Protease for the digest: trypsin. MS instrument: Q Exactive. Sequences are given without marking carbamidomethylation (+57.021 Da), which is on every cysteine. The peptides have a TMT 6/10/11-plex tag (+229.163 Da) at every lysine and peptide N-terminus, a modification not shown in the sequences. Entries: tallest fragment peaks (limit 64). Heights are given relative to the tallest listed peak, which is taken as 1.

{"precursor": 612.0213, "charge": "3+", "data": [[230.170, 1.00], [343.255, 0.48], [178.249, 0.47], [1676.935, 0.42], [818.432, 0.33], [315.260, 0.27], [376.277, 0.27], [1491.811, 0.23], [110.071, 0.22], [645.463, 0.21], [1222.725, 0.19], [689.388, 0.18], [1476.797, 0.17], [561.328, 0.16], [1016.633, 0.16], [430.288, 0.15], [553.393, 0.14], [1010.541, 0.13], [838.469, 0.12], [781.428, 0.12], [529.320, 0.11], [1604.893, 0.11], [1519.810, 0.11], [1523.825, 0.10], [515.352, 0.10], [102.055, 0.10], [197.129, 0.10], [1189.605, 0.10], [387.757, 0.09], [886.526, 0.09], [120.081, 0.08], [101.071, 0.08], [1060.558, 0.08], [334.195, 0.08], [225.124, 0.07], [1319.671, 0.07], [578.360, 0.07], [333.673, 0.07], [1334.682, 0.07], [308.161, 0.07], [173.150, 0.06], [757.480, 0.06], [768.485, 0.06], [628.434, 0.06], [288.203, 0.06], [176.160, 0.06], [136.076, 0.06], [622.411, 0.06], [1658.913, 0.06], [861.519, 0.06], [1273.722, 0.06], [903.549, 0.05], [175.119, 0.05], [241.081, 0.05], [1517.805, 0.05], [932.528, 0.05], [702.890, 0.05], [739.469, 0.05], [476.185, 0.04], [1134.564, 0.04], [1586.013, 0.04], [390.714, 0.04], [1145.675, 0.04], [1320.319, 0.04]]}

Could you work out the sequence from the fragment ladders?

Neutral mass 1833.042 Da (precursor m/z 612.0213, 3+).

y series, C-terminal residue first, counted from water plus a proton (19.018):
y1 376.277: +357.259 = K(+229.16)
y3 645.463: +269.186 = a gap that could be L/I + R
y5 903.549: +258.086 = maybe E + E
y6 1016.633: +113.084 = L/I
y7 1145.675: +129.042 = E
y? 1491.811: +346.136 = a stretch that the mass alone does not identify
Between the last y ion and the whole peptide (MH+): 342.24 = L/I with the terminal +229.16

b fragments, read from the N-terminus, starting with one proton (1.007):
b1 343.255: +342.248 = L/I with the terminal +229.16
b2 430.288: +87.033 = S
b3 561.328: +131.040 = M
b4 689.388: +128.060 = Q
b5 818.432: +129.044 = E
b7 1060.558: +242.126 = a gap that could be E + L/I
b8 1189.605: +129.047 = E
The gap from the last b ion to the whole peptide (MH+, less water) is 626.43, which corresponds to a stretch that the mass alone does not identify

Joining the ladders at b 1060.558 and y 903.549: 129.05 = E

What the steps support is LSMQELEE[269.186 Da]K; they leave the rest open. L = Leu or Ile.

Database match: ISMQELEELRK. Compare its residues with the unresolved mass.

- LR: calculated 269.185, observed 269.186
Calculated mass 1833.044 Da; observed 1833.042 Da.

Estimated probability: 99%
Peaks accounted for:
101.071 → immonium Q
102.055 → immonium E
230.170 → intact tag
315.260 → a1
343.255 → b1
376.277 → y1
387.757 → y4++
430.288 → b2
476.185 → internal-SMQE
515.352 → y2-NH3
561.328 → b3
628.434 → y3-NH3
645.463 → y3
689.388 → b4
702.890 → y9++
757.480 → y4-NH3
818.432 → b5
886.526 → y5-NH3
903.549 → y5
1016.633 → y6
1060.558 → b7
1145.675 → y7
1189.605 → b8
1491.811 → y10